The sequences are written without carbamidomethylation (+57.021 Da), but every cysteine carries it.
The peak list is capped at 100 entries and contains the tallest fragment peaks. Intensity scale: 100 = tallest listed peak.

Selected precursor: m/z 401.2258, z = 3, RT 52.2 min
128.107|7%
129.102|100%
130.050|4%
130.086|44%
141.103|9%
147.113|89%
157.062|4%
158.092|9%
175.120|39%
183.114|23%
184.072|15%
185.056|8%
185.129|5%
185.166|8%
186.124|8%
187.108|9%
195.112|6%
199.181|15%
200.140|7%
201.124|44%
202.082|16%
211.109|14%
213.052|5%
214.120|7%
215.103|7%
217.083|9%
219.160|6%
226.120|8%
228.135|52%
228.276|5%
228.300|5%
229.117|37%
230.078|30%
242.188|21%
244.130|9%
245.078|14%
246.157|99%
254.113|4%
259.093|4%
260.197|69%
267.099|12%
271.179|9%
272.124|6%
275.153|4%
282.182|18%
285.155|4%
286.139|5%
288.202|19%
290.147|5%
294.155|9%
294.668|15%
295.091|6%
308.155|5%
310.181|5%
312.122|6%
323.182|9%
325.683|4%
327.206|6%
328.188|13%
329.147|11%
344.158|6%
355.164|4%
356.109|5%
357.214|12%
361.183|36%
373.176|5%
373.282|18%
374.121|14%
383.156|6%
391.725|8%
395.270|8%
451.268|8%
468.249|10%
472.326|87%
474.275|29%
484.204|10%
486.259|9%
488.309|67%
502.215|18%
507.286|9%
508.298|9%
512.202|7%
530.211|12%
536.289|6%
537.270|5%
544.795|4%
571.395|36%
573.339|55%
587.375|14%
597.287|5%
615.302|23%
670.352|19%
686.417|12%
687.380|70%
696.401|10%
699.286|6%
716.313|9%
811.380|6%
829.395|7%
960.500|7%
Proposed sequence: LKDEEVDIIK, 0.90
Modifications: none | Precursor error: -3.8 ppm | Share of listed intensity explained: 33% | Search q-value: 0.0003 | Organism: Bombyx mori
Fragment matches: 129.102 = y1-18, 130.086 = y1-17, 147.113 = y1, 242.188 = b2, 260.197 = y2, 308.155 = b5^2+, 328.188 = internal-VDI, 355.164 = internal-KDE-18, 356.109 = internal-DEE-18, 357.214 = b3, 373.176 = internal-KDE, 373.282 = y3, 374.121 = internal-DEE, 468.249 = b4-18, 486.259 = b4, 488.309 = y4, 502.215 = internal-KDEE, 536.289 = y9-17^2+, 544.795 = y9^2+, 587.375 = y5, 597.287 = b5-18, 615.302 = b5, 811.380 = b7-18, 829.395 = b7, 960.500 = y8

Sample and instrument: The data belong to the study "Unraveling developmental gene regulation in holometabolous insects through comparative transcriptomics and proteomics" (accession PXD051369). The material is from Bombyx mori. Proteins were digested with trypsin. Setup: Orbitrap Exploris 480, HCD.